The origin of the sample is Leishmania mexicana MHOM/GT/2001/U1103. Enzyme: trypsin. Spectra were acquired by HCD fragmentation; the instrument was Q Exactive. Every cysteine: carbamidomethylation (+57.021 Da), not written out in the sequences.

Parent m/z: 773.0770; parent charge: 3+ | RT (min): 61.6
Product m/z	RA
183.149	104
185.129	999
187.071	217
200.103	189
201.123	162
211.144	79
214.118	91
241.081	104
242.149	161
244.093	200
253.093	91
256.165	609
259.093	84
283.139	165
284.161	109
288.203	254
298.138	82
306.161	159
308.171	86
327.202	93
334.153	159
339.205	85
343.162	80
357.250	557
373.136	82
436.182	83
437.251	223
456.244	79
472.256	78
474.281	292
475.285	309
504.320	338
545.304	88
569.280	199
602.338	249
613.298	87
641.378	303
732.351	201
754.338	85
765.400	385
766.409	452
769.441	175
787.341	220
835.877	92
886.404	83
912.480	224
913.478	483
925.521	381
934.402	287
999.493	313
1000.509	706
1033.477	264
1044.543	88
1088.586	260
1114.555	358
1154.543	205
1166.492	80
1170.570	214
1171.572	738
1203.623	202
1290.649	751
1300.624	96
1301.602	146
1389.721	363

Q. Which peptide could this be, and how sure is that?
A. LAAAQTATSLVSDYGVQHFPLK
Conf.: 0.99

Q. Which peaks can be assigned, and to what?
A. 357.25 y(3)+, 504.32 y(4)+, 641.38 y(5)+, 769.44 y(6)+, 925.52 y(8)+, 1088.59 y(9)+, 1203.62 y(10)+, 1290.65 y(11)+, 1389.72 y(12)+, 185.13 b(2)+, 256.17 b(3)+, 327.20 b(4)+, 437.25 b(5)-H2O+, 214.12 int AAA
Another precursor seems to contribute: GGEEGNSFYQWLR/2 at m/z 771.85, with 244.09 b(3)+, 288.20 y(2)+, 373.14 b(4)+, 474.28 y(3)+, 602.34 y(4)+, 765.40 y(5)+, 912.48 y(6)+, 1170.57 y(9)+